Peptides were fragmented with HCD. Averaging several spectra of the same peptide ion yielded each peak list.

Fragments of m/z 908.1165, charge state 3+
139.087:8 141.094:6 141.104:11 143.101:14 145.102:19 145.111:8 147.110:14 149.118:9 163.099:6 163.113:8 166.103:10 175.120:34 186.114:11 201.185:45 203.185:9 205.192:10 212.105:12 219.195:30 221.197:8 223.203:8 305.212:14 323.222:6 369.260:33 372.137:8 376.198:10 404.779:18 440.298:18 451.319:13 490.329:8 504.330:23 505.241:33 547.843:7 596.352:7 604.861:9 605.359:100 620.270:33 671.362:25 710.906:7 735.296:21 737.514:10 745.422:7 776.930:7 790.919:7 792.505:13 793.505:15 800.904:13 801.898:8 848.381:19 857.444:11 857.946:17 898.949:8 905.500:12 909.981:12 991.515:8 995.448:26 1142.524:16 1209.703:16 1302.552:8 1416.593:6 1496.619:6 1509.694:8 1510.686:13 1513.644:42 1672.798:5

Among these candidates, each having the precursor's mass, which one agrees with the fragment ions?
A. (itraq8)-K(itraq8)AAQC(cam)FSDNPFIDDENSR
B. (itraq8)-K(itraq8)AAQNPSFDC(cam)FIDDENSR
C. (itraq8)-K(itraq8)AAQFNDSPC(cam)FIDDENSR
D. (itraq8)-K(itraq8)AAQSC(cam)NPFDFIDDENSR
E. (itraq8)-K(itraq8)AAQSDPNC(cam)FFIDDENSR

E

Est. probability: 0.99
Assigned peaks:
- y1, 175.120
- int PN, 212.105
- intact tag, 305.212
- b1(2+), 369.260
- int PNC(cam), 372.137
- y3, 376.198
- b2(2+), 404.779
- b3(2+), 440.298
- b4(2+), 504.330
- y4, 505.241
- b5(2+), 547.843
- b6-H2O(2+), 596.352
- b6(2+), 605.359
- y5, 620.270
- b8(2+), 710.906
- y6, 735.296
- b1, 737.514
- b9(2+), 790.919
- y7, 848.381
- y8, 995.448
- y9, 1142.524
- b6, 1209.703
- y10, 1302.552
- y11, 1416.593
- y12-NH3, 1496.619
- y12, 1513.644